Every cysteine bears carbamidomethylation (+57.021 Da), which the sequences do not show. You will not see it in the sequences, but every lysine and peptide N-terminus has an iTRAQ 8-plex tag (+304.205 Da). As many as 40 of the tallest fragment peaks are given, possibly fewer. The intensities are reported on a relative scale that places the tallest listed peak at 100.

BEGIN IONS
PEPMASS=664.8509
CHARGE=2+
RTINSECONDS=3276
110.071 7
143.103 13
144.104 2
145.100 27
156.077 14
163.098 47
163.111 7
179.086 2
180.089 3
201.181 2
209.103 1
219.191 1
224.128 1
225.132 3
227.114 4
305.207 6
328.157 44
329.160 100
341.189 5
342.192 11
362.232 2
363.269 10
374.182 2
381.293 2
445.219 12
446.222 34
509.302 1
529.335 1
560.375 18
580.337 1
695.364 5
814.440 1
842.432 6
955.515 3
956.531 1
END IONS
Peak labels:
y1 +H: 156.077
y2 +A: 227.114
y3 +F: 374.182
b1 +G: 362.232
b2 +F: 509.302
b3 +A: 580.337
b4 +D: 695.364
b5 +F: 842.432
b6 +I: 955.515
y2-H2O: 209.103
a5: 814.440
Imm-H: 110.071
Candidate: GFADFIFAH 0.90
Calculated mass: 1327.6868 Da
Precursor mass error: +0.4 ppm
Bonds covered: 8 of 8
Protein match: Dolichyl-diphosphooligosaccharide--protein glycosyltransferase subunit DAD1 (C7M84_006541, A0A3R7P460)
Position in protein: 94-102
Precursor neutral mass: 1327.687 Da
Order not fixed by the main ion series: none

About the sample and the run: Sample origin: Penaeus vannamei. Experimental condition: material: hepatopancreas; treatment: white spot syndrome virus infection; time: 12 h post infection. The digest was prepared with trypsin. Measured on Q Exactive HF.